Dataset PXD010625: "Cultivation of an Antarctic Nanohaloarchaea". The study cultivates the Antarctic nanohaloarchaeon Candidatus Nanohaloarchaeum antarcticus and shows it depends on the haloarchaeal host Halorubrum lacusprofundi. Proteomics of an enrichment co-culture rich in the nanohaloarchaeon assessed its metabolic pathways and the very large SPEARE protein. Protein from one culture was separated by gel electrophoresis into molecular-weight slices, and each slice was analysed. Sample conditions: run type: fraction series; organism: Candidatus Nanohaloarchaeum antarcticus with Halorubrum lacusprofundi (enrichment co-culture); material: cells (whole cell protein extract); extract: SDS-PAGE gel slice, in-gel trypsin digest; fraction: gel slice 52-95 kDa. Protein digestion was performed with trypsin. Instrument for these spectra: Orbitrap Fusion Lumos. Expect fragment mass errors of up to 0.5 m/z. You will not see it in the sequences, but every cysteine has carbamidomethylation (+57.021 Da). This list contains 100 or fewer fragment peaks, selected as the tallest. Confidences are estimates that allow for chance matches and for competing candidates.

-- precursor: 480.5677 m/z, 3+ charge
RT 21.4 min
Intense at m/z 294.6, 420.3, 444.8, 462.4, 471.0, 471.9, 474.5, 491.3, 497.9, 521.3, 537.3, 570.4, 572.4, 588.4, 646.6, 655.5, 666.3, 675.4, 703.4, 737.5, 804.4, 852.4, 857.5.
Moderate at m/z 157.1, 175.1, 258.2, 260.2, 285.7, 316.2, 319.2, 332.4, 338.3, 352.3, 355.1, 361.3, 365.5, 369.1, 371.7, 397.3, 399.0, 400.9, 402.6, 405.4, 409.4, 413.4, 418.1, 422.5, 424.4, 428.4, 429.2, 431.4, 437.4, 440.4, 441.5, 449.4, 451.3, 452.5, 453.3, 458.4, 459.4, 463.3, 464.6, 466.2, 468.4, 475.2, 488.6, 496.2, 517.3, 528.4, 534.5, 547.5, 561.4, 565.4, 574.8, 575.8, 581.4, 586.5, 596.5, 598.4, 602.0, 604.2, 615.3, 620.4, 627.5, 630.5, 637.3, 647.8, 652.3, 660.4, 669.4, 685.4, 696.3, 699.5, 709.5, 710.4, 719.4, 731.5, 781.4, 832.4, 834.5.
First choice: SLHAGAEADPATGSR
Posterior probability: 0.99
Mods: none; Elemental formula: C58H94N20O23; Calculated monoisotopic mass: 1438.6801 Da; Matched intensity: 33%; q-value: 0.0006; Neutral mass: 1438.681 Da
Ions assigned: 175.1 [y1] | 294.6 [y6^2] | 319.2 [y3] | 338.3 [b3] | 352.3 [y7^2] | 369.1 [b8^2] | 420.3 [y4] | 466.2 [b5] | 491.3 [y5] | 537.3 [b6] | 561.4 [b12^2] | 588.4 [y6] | 620.4 [y13^2] | 666.3 [b7] | 703.4 [y7] | 737.5 [b8] | 852.4 [b9]